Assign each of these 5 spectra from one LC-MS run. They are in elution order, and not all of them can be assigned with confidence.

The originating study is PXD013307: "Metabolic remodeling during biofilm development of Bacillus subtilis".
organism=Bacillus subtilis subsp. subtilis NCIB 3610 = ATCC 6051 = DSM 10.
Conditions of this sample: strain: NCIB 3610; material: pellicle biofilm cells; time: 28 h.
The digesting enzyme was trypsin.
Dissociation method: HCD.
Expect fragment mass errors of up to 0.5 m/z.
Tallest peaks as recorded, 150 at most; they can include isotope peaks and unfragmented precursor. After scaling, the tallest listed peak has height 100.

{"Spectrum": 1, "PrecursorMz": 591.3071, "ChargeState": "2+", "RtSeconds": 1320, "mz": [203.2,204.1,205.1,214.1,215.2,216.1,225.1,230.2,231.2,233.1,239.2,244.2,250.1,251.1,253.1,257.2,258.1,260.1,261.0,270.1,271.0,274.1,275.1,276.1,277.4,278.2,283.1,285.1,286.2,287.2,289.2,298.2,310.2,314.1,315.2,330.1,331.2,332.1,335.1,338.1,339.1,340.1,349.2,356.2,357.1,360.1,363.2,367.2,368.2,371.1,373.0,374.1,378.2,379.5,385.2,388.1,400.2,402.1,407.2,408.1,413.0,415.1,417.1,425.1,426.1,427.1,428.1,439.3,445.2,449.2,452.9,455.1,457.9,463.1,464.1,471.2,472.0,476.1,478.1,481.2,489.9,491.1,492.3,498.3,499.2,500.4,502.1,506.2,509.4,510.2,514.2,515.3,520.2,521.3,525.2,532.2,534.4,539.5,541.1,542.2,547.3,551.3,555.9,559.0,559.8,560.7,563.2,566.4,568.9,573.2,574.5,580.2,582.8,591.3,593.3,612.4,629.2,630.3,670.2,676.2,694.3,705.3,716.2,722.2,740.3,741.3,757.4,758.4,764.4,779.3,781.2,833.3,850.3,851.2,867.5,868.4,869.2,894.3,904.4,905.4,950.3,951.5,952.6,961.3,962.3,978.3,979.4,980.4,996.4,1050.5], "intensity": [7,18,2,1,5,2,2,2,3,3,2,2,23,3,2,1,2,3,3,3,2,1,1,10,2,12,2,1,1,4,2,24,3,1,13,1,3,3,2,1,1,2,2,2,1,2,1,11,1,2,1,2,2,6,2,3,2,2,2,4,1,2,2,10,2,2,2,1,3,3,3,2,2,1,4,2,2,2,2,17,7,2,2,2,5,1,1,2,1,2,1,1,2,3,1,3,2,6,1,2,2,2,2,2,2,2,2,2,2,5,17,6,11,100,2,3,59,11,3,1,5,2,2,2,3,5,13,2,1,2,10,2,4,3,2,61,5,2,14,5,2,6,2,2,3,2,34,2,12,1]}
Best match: NYFKPSGNVR
Match probability: 99%
Formula: C53H80N16O15
Fragment annotation: y(2) = 274.1; y(3) = 388.1; y(4) = 445.2; y(5) = 532.2; y(6) = 629.2; y(6)²⁺ = 315.2; y(7) = 757.4; y(7)²⁺ = 379.5; y(8) = 904.4; b(2) = 278.2; b(3) = 425.1; y(5)-H2O = 514.2; b(2)-H2O = 260.1; b(3)-NH3 = 408.1; a(2) = 250.1; a(9) = 979.4; b(3) iso1 = 426.1; y(6) iso1 = 630.3; y(7) iso1 = 758.4; y(8) iso1 = 905.4

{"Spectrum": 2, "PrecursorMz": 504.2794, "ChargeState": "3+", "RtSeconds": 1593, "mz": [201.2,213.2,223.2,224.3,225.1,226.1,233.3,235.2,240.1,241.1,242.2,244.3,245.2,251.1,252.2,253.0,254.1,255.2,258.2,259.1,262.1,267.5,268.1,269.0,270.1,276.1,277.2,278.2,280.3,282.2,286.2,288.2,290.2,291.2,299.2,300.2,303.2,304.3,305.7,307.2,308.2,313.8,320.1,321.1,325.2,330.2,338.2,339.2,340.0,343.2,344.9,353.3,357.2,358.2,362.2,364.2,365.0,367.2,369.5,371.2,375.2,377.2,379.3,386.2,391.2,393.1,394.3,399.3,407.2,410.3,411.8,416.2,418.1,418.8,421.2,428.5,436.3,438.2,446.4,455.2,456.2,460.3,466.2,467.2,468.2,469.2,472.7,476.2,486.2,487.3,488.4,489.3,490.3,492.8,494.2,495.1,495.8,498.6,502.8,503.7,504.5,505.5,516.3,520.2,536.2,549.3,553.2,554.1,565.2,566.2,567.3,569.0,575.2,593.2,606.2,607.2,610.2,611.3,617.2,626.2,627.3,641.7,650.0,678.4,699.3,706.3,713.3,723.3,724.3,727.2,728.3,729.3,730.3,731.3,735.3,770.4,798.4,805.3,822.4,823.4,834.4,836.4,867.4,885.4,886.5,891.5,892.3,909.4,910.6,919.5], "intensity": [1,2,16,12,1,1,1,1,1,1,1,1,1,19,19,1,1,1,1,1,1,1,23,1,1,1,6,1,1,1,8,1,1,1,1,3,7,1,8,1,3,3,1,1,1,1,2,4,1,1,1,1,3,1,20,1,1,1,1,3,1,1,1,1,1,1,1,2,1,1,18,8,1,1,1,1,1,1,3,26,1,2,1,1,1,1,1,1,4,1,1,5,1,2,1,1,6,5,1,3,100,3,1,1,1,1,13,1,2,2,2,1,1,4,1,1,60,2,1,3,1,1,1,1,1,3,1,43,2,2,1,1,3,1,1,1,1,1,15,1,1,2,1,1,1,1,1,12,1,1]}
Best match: LVRFPNASHNLSR
Match probability: 90%
Formula: C66H107N23O18
Fragment annotation: y(3) = 375.2; y(4) = 489.3; y(5) = 626.2; b(2) = 213.2; b(8) = 885.4; y(4) iso1 = 490.3; y(5) iso1 = 627.3; b(8) iso1 = 886.5

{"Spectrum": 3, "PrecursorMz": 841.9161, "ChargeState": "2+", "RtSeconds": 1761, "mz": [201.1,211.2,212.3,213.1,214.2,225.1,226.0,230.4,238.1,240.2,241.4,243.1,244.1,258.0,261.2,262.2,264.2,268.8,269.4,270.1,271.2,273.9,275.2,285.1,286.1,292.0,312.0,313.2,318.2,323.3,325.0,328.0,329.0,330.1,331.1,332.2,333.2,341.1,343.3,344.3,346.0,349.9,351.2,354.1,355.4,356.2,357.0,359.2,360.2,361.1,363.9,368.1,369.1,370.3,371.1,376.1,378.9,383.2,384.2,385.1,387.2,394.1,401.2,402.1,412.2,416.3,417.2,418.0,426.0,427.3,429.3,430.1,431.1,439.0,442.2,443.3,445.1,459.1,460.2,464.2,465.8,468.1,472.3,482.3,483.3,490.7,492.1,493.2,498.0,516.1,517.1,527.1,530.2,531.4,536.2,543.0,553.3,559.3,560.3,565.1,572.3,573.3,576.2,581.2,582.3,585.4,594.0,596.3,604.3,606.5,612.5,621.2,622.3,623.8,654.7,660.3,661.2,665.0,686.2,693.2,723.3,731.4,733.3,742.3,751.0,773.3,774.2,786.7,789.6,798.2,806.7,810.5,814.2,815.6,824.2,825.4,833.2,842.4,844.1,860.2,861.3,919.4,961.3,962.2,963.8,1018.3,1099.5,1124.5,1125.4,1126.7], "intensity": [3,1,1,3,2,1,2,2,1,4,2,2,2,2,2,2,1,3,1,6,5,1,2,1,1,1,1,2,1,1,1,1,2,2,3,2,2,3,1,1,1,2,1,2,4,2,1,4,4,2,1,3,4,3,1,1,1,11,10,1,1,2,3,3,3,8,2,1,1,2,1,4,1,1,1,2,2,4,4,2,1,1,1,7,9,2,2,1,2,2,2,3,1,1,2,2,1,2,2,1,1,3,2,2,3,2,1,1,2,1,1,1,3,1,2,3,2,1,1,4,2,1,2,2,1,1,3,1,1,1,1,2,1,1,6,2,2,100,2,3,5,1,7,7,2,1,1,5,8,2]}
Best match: AEKTEYTSIEDLQR
Match probability: 90%
Formula: C71H115N19O28
Fragment annotation: y(3) = 416.3; y(5) = 660.3; y(6) = 773.3; y(8) = 961.3; y(9) = 1124.5; b(2) = 201.1; b(3) = 329.0; b(4) = 430.1; b(5) = 559.3; y(3) iso1 = 417.2; b(4) iso1 = 431.1; y(5) iso1 = 661.2

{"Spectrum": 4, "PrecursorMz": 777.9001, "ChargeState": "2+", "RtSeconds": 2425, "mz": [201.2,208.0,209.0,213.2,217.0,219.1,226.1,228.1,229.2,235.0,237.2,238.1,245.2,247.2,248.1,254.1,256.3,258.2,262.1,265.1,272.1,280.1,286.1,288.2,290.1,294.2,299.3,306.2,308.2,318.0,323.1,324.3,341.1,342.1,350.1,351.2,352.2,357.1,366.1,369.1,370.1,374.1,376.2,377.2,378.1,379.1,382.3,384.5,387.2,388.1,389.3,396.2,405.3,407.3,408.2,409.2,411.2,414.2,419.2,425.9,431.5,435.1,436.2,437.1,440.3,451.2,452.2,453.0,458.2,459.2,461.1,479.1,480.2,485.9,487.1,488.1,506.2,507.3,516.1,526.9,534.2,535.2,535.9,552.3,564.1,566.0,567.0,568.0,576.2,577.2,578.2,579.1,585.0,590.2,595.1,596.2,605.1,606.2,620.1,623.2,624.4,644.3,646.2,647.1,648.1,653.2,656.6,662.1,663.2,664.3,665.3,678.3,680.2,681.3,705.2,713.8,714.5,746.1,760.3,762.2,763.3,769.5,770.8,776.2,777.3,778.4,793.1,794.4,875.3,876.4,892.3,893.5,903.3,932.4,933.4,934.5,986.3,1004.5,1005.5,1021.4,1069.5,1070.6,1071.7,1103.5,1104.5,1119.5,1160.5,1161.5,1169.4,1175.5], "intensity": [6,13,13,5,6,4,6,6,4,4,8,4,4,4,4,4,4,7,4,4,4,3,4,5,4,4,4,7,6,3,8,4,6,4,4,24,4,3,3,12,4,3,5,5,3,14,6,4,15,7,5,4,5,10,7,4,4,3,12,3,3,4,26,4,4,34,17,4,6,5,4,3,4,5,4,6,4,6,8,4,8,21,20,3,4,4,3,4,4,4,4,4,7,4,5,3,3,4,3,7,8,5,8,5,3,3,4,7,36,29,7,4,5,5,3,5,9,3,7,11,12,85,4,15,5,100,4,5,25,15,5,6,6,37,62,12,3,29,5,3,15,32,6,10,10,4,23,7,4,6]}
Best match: EAADVHGLVPDYLR
Match probability: 99%
Formula: C69H107N19O22
Fragment annotation: y(3) = 451.2; y(5) = 663.2; y(6) = 762.2; y(7) = 875.3; y(8) = 932.4; y(9) = 1069.5; y(9)²⁺ = 535.2; y(10)²⁺ = 585.0; b(3) = 272.1; b(4) = 387.2; b(6) = 623.2; b(7) = 680.2; b(9) = 892.3; y(5)-NH3 = 646.2; b(4)-H2O = 369.1; b(6)-H2O = 605.1; a(6) = 595.1; b(4)-H2O iso1 = 370.1; y(7) iso1 = 876.4

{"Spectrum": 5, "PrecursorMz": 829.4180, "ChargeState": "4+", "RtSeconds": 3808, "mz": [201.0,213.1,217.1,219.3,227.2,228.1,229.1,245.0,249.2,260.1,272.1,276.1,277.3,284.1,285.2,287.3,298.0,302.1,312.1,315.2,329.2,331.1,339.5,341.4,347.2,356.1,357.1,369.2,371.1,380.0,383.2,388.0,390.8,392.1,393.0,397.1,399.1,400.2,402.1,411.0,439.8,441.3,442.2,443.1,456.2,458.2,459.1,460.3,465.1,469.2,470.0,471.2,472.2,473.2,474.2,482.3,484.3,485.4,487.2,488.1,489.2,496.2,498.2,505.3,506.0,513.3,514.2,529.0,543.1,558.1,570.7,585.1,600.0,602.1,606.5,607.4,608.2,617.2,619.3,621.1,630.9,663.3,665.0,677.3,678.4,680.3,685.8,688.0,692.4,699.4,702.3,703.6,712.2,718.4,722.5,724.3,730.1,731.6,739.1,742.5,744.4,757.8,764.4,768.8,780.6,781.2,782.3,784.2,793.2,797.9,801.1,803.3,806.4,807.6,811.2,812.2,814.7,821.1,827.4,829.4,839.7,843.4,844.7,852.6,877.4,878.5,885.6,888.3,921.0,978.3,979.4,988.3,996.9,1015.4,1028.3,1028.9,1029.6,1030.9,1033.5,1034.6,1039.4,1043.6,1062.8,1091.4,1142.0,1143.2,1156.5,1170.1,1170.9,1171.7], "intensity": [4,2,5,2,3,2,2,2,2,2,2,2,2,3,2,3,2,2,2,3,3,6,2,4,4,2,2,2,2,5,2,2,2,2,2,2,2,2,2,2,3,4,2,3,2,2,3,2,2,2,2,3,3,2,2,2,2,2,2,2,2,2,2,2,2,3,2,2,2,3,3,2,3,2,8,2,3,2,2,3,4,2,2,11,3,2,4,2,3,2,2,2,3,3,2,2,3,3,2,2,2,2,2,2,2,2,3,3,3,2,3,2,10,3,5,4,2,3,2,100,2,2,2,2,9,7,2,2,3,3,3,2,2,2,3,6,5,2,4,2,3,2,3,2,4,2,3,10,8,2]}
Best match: TDYIDMLLIHRPDPLM[Oxidation]DPEGVAEAFQALK
Match probability: 75%
Other contenders: TDYIDM[Oxidation]LLIHRPDPLMDPEGVAEAFQALK (25%)
Fragment annotation (best match): y(2) = 260.1; y(3) = 331.1; y(4) = 459.1; y(5) = 606.5; y(6) = 677.3; y(7) = 806.4; y(8) = 877.4; y(10) = 1033.5; b(2) = 217.1; b(3) = 380.0; b(5) = 608.2; b(17)²⁺ = 1028.9; b(18)³⁺ = 718.4; b(19)²⁺ = 1142.0; b(20)²⁺ = 1170.1; y(5) iso1 = 607.4; y(6) iso1 = 678.4; y(10) iso1 = 1034.6